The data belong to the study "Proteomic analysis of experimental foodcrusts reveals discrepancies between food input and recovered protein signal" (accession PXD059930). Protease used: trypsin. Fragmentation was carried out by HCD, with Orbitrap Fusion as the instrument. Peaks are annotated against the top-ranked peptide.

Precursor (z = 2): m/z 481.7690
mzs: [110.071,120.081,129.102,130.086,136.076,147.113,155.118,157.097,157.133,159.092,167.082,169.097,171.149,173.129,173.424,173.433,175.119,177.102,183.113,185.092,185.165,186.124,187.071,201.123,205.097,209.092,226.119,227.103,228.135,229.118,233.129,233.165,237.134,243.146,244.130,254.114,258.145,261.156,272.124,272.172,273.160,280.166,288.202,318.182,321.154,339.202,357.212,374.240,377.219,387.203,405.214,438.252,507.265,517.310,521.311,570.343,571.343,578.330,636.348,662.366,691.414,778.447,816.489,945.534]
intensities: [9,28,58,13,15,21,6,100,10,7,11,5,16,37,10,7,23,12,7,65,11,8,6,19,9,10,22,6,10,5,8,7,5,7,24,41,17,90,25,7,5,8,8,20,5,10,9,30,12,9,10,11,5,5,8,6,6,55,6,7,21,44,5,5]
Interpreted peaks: 147.113: y1; 261.156: y2; 374.240: y3; 521.311: y4; 578.330: y5; 691.414: y6; 778.447: y7; 438.252: y8^2+; 185.092: b2; 272.124: b3; 129.102: y1-H2O; 130.086: y1-NH3; 243.146: y2-H2O; 357.212: y3-NH3; 167.082: b2-H2O; 254.114: b3-H2O; 157.097: a2; 244.130: a3; 173.129: SI-CO internal; 177.102: GF-CO internal; 183.113: SI-H2O internal; 201.123: SI internal; 205.097: GF internal; 228.135: IN internal; 258.145: SIG internal; 318.182: IGF internal; 405.214: SIGF internal; 120.081: immonium F
Interpretation: SPSIGFINK [99%]
Calculated monoisotopic mass: 961.5233 Da | Intensity explained: 72% | Backbone bonds with an ion: 8 of 8 | Protein match: Ubiquitin-conjugating enzyme E2 H (LOC106573382, A0A1S3MLA3) | Location: 65-73 | Taxon: Salmo salar